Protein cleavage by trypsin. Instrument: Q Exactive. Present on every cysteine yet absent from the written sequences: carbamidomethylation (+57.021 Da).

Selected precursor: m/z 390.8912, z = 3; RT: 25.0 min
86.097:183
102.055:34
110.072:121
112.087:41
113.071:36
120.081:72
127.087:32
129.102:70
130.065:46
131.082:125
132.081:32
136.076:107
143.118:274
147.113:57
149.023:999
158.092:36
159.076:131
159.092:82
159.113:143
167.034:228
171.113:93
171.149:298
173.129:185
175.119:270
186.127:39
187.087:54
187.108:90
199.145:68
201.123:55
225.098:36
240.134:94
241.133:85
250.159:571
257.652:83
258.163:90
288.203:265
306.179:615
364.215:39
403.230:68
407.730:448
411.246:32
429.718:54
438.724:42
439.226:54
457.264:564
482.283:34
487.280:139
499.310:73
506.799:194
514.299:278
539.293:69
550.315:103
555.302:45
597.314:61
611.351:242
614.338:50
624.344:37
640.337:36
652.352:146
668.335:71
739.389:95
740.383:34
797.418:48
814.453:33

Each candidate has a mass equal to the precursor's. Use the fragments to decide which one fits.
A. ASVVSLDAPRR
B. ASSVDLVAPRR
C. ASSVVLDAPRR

A. Looking at matched b and y ions, we get 11 for A, 6 for B and 8 for C.

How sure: 0.99
Ions assigned:
  175.119 y1 +R
  499.310 y4 +APR
  250.159 y4^2+
  614.338 y5 +D
  364.215 y6^2+ +L
  814.453 y7 +S
  407.730 y7^2+
  457.264 y8^2+ +V
  506.799 y9^2+ +V
  550.315 y10^2+ +S
  159.076 b2 +AS
  158.092 y1-NH3
  411.246 y3-NH3
  482.283 y4-NH3
  597.314 y5-NH3
  240.134 b3-H2O
  131.082 a2
  86.097 Imm-L/I
  112.087 Imm-R-NH3